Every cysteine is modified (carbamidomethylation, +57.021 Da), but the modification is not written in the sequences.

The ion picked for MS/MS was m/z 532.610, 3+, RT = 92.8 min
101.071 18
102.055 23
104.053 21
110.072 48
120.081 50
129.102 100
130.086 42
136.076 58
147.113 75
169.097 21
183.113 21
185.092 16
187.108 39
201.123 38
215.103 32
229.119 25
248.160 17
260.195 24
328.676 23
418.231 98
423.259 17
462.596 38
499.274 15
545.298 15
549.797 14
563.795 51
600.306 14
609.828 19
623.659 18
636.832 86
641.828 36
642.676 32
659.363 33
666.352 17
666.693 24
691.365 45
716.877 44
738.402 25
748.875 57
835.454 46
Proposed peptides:
- VDVTSRAVM[+15.9949]EIMTK, 65%
- VDVTSRAVMEIM[+15.9949]TK, 25%
Protein match: Endophilin-A1 (SH3GL2, Q99962)
Location: 40-53
Species: Homo sapiens
Fragment annotation, taking the likeliest candidate:
101.071 18 n/a
102.055 23 imm(E)
104.053 21 imm(M)
110.072 48 n/a
120.081 50 n/a
129.102 100 y1-18
130.086 42 y1-17
136.076 58 n/a
147.113 75 y1
169.097 21 n/a
183.113 21 n/a
185.092 16 n/a
187.108 39 a2
201.123 38 n/a
215.103 32 b2
229.119 25 n/a
248.160 17 y2
260.195 24 n/a
328.676 23 n/a
418.231 98 n/a
423.259 17 n/a
462.596 38 n/a
499.274 15 n/a
545.298 15 n/a
549.797 14 n/a
563.795 51 n/a
600.306 14 b11-18^2+
609.828 19 y11-64^2+
623.659 18 n/a
636.832 86 n/a
641.828 36 y11^2+
642.676 32 n/a
659.363 33 y12-64^2+
666.352 17 n/a
666.693 24 n/a
691.365 45 y12^2+
716.877 44 y13-64^2+
738.402 25 n/a
748.875 57 y13^2+
835.454 46 n/a

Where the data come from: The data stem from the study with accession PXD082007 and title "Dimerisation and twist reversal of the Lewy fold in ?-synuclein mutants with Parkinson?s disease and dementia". The material is from Homo sapiens. Sample conditions: material: brain; extract: sarkosyl-insoluble fraction; clinical group: Parkinson's disease; method: label-free LC-MS/MS, Q Exactive Plus. For digestion, trypsin was used. Ion dissociation was performed by HCD.